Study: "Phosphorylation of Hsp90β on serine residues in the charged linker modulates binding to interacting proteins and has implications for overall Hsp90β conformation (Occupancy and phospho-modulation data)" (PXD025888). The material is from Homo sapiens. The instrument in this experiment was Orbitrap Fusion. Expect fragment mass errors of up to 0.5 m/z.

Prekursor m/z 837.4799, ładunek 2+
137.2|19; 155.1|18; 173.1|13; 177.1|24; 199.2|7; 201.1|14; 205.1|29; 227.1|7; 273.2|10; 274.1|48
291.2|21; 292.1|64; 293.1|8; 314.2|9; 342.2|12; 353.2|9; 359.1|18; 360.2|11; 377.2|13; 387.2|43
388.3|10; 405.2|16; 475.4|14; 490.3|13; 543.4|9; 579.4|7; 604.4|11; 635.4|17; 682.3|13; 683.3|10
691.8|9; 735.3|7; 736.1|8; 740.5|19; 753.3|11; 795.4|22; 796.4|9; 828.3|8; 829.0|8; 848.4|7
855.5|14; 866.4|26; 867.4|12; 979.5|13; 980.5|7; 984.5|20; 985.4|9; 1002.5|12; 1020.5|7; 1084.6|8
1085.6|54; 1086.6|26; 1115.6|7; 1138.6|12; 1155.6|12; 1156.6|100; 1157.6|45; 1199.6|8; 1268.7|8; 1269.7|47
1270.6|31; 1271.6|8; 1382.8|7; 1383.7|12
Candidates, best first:
* GFSLLATEDK[+8.0142]EALK[+8.0142]K[+8.0142] [99%]
Elemental formula: C56[13C]18H124N12[15N]6O24
Calculated monoisotopic mass: 1672.9462 Da
Matched intensity: 67%
Bonds covered: 12 of 14
Order not fixed by the main ion series: G1-F2, A12-L13
Identified fragments: 155.1 (y1) | 291.2 (y2) | 475.4 (y4) | 604.4 (y5) | 740.5 (y6) | 855.5 (y7) | 984.5 (y8) | 1085.6 (y9) | 543.4 (y9++) | 1156.6 (y10) | 1269.7 (y11) | 635.4 (y11++) | 1382.8 (y12) | 691.8 (y12++) | 735.3 (y13++) | 205.1 (b2) | 292.1 (b3) | 405.2 (b4) | 1199.6 (b11) | 1383.7 (b13) | 273.2 (y2-H2O) | 1138.6 (y10-H2O) | 387.2 (b4-H2O) | 177.1 (a2) | 377.2 (a4) | 490.3 (a5) | 274.1 (b3-H2O or y2-NH3) | 828.3 (p-H2O++) | 388.3 (b4-H2O isotope) | 985.4 (y8 isotope) | 1086.6 (y9 isotope) | 1157.6 (y10 isotope)